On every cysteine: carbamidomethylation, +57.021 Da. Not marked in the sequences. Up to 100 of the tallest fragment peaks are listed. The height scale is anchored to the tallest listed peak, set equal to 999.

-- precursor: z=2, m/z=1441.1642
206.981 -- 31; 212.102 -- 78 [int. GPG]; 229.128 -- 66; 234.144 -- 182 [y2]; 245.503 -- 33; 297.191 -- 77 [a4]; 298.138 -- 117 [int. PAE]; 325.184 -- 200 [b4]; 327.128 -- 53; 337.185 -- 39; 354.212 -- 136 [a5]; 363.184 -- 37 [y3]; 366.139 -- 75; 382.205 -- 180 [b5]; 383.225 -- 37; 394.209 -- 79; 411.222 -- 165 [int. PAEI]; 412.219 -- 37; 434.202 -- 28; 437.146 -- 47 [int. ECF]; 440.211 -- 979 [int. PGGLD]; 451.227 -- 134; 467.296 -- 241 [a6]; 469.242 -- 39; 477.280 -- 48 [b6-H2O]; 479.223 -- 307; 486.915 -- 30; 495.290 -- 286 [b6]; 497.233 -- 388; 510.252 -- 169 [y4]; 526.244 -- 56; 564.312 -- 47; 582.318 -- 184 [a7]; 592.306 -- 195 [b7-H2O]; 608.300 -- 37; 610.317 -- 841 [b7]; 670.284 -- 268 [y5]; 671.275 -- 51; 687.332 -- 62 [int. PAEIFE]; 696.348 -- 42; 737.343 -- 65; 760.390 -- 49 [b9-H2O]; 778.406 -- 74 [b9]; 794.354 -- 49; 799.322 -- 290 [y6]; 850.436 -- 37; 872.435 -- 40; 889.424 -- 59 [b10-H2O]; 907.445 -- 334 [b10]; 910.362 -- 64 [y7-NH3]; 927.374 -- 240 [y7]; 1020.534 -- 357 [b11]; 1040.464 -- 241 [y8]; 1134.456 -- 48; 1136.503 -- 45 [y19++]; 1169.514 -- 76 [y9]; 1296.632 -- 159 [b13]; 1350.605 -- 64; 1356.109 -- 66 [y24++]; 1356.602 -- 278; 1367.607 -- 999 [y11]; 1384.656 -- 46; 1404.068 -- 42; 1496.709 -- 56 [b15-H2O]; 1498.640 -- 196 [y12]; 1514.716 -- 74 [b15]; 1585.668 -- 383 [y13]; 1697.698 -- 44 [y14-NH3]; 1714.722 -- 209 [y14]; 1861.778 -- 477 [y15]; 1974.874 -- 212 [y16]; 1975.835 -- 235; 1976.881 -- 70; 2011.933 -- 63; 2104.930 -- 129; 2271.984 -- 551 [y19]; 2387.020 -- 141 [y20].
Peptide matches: {"LGPGGLDPAEIFESMPTELQECFESK": "99%"}
Mods: only the fixed ones
Molecular formula: C126H193N29O44S2
Calculated monoisotopic mass: 2880.3198 Da
Share of listed intensity explained: 78%
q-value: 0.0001
Protein match: Hsp90 chaperone protein kinase-targeting subunit (TRIADDRAFT_32935, B3SC16)
Position in protein: 276-301

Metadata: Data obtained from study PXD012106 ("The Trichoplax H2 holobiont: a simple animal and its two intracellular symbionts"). Derived from Trichoplax sp. H2. Conditions of this sample: material: whole animals. Proteins were digested with trypsin. Mass spectrometer Q Exactive, fragmentation HCD.